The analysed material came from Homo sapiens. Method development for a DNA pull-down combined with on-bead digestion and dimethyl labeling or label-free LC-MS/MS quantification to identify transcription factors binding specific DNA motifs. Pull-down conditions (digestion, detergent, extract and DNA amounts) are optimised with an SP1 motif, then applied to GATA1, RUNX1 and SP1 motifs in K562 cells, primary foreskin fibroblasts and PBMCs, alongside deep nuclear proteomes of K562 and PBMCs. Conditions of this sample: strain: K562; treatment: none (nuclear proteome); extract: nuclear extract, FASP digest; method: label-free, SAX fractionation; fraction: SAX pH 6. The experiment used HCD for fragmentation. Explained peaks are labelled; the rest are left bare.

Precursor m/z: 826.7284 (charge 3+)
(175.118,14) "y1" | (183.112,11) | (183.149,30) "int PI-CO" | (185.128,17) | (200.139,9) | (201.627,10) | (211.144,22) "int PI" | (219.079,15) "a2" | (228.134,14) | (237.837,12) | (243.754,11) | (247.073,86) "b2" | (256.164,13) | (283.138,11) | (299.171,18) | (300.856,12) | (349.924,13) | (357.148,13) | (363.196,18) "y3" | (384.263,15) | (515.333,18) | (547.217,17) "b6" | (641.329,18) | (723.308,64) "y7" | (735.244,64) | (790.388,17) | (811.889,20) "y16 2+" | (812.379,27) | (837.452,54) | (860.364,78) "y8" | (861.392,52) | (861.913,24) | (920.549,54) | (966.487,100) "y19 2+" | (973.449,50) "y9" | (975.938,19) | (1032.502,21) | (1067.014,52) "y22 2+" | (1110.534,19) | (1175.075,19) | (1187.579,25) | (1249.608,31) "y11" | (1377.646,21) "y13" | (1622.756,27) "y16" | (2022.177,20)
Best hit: MDVGGSPIVSSAGAYLIHGGMDSTR
Certainty: highly likely, 90%
Mods: none
Elemental formula: C104H168N30O36S2
Calculated monoisotopic mass: 2477.1679 Da
Mass error: -1.8 ppm
Matched intensity: 51%
Cleavages seen: 11 of 24
Protein: DNA-binding protein RFX2 (RFX2, P48378)
Location: 137-161
Species: Homo sapiens
Precursor neutral mass: 2477.163 Da